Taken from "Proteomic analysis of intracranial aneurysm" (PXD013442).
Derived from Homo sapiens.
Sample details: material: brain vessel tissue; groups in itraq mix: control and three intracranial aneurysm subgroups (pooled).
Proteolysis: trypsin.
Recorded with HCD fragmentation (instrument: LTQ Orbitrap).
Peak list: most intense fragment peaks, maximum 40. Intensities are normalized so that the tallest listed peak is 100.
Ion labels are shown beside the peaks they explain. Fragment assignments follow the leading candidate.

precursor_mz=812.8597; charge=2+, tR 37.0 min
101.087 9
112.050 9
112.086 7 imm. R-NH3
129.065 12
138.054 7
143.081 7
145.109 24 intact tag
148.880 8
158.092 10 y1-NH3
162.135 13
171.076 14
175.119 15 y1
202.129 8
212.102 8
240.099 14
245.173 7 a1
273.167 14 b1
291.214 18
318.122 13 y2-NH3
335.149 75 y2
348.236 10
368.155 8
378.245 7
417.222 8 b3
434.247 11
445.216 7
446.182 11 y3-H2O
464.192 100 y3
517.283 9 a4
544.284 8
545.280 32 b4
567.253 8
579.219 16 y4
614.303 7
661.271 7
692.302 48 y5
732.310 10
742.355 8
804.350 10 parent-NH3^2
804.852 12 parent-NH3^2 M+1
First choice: [iTRAQ4plex]-QSGQC[Carbamidomethyl]LDIDEC[Carbamidomethyl]R
Probability: 99%
PTMs: an iTRAQ 4-plex tag on the N-terminus, carbamidomethylation on C5 and carbamidomethylation on C11
Chemical formula: C60[13C]3H105N20[15N]O25S2
Calculated mass: 1623.7103 Da
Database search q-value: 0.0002
Protein: Fibulin-5 (FBLN5, Q9UBX5)
Protein positions: 36-47
Species: Homo sapiens
Residues the ladder does not order: S2-G3, C5-D7